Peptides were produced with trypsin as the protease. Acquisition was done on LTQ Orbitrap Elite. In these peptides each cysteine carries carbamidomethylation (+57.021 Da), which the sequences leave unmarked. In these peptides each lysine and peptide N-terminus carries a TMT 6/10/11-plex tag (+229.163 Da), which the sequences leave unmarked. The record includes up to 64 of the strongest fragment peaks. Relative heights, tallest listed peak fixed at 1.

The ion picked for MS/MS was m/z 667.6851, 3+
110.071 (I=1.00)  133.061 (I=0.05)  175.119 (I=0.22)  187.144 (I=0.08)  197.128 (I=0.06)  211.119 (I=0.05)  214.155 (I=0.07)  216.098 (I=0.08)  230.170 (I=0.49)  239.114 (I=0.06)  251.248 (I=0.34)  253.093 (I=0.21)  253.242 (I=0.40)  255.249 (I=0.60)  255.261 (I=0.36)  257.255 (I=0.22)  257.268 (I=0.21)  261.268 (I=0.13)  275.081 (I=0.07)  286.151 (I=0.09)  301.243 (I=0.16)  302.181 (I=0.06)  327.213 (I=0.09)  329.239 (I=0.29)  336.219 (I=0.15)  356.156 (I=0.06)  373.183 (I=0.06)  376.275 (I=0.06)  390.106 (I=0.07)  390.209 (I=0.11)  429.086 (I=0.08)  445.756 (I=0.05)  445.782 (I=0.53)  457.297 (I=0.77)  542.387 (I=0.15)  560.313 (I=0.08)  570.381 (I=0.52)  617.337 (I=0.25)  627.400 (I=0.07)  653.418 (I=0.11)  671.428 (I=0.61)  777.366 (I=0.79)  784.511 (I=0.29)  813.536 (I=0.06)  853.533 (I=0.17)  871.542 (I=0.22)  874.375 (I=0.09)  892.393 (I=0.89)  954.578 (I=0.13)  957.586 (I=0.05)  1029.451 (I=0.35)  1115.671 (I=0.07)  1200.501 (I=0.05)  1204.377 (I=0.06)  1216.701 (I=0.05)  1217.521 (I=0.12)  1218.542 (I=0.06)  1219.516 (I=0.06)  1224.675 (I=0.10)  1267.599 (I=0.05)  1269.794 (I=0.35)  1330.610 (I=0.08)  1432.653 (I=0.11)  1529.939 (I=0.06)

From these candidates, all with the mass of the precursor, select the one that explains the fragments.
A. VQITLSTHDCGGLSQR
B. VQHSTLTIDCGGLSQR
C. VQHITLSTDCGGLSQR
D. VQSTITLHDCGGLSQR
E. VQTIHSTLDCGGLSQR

Option A, VQITLSTHDCGGLSQR.

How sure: secure, 99%
Peaks accounted for:
ion	m/z
y1	175.119
y3	390.209
y5	560.313
y6	617.337
y7	777.366
y8	892.393
y9	1029.451
y11	1217.521
y12	1330.610
b1	329.239
b2	457.297
b3	570.381
b4	671.428
b5	784.511
b6	871.542
b9	1224.675
y2-NH3	286.151
y3-NH3	373.183
y8-H2O	874.375
y11-NH3	1200.501
b4-H2O	653.418
b6-H2O	853.533
b7-H2O	954.578
a1	301.243
a3	542.387
TH-CO internal	211.119
SQ internal	216.098
TH internal	239.114
HD internal	253.093
CGG internal	275.081
DCGG internal	390.106
imm. H	110.071
intact tag	230.170